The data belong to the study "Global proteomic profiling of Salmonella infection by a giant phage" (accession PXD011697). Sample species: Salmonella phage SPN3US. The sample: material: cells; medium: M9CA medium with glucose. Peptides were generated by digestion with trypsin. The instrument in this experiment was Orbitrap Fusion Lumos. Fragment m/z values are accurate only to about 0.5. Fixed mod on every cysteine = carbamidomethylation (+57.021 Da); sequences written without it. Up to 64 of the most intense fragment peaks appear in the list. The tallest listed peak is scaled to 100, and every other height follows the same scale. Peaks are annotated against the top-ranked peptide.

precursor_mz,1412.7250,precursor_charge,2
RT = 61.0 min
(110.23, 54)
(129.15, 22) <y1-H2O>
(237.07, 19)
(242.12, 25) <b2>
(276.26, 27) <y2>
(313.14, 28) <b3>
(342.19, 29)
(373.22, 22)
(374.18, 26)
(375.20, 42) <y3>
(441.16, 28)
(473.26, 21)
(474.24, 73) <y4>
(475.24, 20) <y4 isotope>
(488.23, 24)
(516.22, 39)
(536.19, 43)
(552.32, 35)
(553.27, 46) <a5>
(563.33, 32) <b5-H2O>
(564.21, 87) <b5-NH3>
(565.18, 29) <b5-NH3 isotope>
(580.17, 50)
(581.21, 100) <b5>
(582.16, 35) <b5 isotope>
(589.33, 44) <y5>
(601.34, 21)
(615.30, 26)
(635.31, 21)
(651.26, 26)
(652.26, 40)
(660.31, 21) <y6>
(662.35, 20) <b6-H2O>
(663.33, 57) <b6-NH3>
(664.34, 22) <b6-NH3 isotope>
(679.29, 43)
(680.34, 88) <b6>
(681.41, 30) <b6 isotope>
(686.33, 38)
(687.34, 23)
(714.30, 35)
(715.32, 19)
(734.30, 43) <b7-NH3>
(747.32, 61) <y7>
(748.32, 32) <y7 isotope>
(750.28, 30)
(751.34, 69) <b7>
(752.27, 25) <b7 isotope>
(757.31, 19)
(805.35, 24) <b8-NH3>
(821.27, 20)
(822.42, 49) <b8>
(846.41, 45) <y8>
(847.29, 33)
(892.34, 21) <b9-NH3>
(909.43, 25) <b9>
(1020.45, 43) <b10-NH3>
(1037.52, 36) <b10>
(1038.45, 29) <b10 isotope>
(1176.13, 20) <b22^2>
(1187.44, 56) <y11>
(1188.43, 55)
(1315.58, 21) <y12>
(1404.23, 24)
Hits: {"QLAMHVAASKPEFVKPEDVSADVVEK": 0.90}
Monoisotopic mass: 2823.4477 Da | Error: -4.3 ppm | Explained intensity: 63% | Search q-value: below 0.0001 | Measured neutral mass: 2823.435 Da | Order not fixed by the main ion series: Q1-L2, M4-H5, P11-V14, P16-D18, E25-K26